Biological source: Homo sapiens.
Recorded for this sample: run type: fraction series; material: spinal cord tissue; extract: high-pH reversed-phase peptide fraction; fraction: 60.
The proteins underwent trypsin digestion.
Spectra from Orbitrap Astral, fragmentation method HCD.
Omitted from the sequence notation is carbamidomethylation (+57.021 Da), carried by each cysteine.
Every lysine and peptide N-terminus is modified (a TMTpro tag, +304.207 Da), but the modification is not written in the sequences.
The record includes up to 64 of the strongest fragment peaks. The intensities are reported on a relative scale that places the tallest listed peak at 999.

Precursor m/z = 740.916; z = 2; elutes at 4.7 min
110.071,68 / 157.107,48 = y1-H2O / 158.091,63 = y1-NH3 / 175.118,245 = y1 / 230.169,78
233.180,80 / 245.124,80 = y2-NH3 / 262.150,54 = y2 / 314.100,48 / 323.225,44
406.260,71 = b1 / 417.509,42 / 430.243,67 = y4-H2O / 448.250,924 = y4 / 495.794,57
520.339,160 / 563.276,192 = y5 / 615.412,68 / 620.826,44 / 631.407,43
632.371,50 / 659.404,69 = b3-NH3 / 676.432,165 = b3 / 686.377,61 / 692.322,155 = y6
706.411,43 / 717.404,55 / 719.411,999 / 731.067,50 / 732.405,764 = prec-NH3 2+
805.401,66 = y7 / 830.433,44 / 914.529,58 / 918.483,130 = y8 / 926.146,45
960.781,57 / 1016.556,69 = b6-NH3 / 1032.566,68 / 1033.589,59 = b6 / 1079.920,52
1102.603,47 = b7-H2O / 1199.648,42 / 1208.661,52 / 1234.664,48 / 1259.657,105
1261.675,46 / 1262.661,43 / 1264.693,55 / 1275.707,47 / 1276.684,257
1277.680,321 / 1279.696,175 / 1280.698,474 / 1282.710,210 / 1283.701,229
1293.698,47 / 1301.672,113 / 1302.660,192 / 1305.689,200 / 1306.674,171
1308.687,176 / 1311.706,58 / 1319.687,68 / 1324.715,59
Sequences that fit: {"TR[Deamidated]LLEDSVSR": "probable"}
Mods: citrullination on R2
Theoretical neutral mass: 1479.8218 Da
Intensity explained: 37%
Order not fixed by the main ion series: S7-V8